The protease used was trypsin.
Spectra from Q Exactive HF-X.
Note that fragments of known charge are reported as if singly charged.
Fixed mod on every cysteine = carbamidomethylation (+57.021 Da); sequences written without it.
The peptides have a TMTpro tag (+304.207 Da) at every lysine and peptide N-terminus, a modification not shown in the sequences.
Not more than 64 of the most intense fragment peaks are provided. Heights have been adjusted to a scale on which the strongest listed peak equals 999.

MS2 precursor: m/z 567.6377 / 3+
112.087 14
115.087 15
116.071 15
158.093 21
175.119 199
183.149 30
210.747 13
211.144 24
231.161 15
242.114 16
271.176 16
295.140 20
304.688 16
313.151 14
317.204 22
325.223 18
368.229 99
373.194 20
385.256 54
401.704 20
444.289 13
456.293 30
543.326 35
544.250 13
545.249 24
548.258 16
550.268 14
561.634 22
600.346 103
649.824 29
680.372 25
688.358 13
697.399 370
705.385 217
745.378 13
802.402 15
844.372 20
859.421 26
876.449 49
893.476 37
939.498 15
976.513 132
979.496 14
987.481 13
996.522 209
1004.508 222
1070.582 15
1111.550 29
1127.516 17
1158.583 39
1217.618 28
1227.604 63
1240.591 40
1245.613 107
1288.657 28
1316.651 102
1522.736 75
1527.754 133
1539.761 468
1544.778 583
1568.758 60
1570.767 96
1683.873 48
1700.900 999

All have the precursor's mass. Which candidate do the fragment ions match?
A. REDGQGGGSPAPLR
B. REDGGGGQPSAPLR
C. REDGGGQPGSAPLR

Select C (REDGGGQPGSAPLR). b and y ions with a match: 13 for A, 14 for B and 17 for C.

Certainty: confident, 99%
Ions assigned: 112.09 is R-17 immonium, 158.09 is y1-17, 175.12 is y1, 183.15 is int. PL-28, 211.14 is int. PL, 231.16 is b1^2+, 242.11 is int. PGS, 271.18 is y2-17, 313.15 is int. PGSA, 368.23 is y3-17, 373.19 is b4-17^2+, 385.26 is y3, 401.70 is b5-17^2+, 456.29 is y4, 543.33 is y5, 561.63 is prec-18^3+, 600.35 is y6, 649.82 is b11-18^2+, 680.37 is y7-17, 688.36 is b3-17, 697.40 is y7, 705.39 is b3, 745.38 is b4-17, 802.40 is b5-17, 859.42 is b6-17, 876.45 is b6, 939.50 is y10, 976.51 is a7, 979.50 is y11-17, 987.48 is b7-17, 996.52 is y11, 1004.51 is b7, 1111.55 is y12, 1158.58 is b9, 1217.62 is a10, 1227.60 is b10-18, 1240.59 is y13, 1245.61 is b10, 1288.66 is a11, 1316.65 is b11, 1700.90 is prec